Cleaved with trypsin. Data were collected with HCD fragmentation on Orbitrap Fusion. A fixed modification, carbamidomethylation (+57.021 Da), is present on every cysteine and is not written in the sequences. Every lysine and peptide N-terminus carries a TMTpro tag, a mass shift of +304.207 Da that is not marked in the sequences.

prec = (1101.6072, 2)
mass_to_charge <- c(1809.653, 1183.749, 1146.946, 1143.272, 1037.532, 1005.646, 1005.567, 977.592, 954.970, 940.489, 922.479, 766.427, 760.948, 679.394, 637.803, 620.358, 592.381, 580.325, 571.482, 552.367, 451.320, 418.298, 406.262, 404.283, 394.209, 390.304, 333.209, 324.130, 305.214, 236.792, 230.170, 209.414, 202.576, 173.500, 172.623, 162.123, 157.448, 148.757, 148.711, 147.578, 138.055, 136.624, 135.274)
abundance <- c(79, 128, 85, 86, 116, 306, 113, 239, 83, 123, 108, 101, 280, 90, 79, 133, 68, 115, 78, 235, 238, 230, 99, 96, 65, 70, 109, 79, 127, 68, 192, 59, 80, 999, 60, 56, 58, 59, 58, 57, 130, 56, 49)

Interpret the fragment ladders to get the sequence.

The precursor, m/z 1101.6072 with charge state 2+, has neutral mass 2201.200 Da.

y fragments, read from the C-terminus, starting with one water and one proton (19.018):
y1 451.320: +432.302 = K(+304.21)
y2 552.367: +101.047 = T
y? 977.592: +425.225 = an unresolved gap
From: last y ion; to: whole peptide (MH+); difference: 1224.62 = an unresolved gap

b series, N-terminal residue first, counted from a proton (1.007):
b1 406.262: +405.255 = T with the terminal +304.21
b3 580.325: +174.063 = possibly S + S
b4 679.394: +99.069 = V
b5 766.427: +87.033 = S
b7 940.489: +174.062 = possibly S + S
b8 1037.532: +97.043 = P

Across the two ladders, b 1037.532 to the complement of y 977.592: 188.09 = a mass that would fit S + T

Sequence with mass gaps: T<gap 174.063>VS<gap 174.062>P<gap 188.09><gap 425.225>TK.

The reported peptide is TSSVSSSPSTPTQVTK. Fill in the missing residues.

174.063 = SS (calculated 174.064)
174.062 = SS (calculated 174.064)
188.09 = ST (calculated 188.080)
425.225 = PTQV (calculated 425.227)
The whole peptide comes to 2201.204 Da, against 2201.200 measured.

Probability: 0.99
Ion assignments: 977.59 y6 | 451.32 y1 | 552.37 y2 | 305.21 cleaved tag | 940.49 b7 | 1037.53 b8 | 580.33 b3 | 922.48 b7-H2O | 766.43 b5 | 406.26 b1 | 679.39 b4